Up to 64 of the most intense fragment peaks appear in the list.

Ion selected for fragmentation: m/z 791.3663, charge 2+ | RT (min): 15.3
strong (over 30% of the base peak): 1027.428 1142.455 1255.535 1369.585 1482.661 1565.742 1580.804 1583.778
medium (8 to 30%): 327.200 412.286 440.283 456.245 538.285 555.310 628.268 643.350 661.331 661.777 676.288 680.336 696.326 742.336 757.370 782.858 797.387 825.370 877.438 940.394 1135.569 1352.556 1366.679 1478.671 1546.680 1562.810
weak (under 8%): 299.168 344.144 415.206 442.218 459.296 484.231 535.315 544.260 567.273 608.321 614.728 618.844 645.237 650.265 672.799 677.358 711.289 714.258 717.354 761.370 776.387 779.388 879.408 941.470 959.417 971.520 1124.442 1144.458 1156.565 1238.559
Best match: VLNLDSDEEQTYR
Estimated confidence: 0.99
Modifications: none
Error: -8.7 ppm
Backbone bonds with an ion: 8 of 12
Measured neutral mass: 1580.718 Da
Order not fixed by the main ion series: E9-R13
Peak identities:
  327.20 b3
  412.29 a4
  440.28 b4
  456.25 int LNLD
  538.29 b5-NH3
  555.31 b5
  628.27 y10 2+
  676.29 y11-H2O 2+
  696.33 y5
  757.37 b7
  782.86 precursor-NH3 2+
  825.37 y6
  940.39 y7
  1027.43 y8
  1124.44 y9-H2O
  1142.46 y9
  1255.54 y10
  1352.56 y11-NH3
  1369.59 y11
  1482.66 y12

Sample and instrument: The peptides come from proteins digested with trypsin. Analysis was carried out on timsTOF Pro.